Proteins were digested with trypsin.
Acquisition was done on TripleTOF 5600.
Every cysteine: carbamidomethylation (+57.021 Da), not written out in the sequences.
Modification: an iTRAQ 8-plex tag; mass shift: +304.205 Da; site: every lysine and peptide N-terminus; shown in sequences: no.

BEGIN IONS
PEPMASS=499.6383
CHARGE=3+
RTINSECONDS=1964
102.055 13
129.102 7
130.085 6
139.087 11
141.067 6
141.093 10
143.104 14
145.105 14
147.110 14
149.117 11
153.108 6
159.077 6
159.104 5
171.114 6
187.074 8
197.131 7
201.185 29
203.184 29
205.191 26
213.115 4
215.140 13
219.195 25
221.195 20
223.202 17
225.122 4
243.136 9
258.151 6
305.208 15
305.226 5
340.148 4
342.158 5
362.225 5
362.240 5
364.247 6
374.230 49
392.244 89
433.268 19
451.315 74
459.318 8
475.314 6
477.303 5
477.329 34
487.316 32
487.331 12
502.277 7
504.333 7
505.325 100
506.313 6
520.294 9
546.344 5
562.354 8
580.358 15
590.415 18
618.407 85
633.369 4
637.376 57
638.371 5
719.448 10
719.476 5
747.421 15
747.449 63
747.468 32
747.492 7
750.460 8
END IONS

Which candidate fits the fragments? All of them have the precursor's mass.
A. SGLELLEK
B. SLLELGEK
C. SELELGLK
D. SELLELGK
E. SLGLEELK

SLLELGEK, listed as B.

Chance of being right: 0.99
Marked peaks: b2 at 505.325; b1 at 392.244; b3 at 618.407; y1 at 451.315; b4 at 747.449; y3 at 637.376; a2 at 477.329; b2-H2O at 487.316; a3 at 590.415; y2 at 580.358; whole tag at 305.208; imm E at 102.055; y4 at 750.460; a1 at 364.247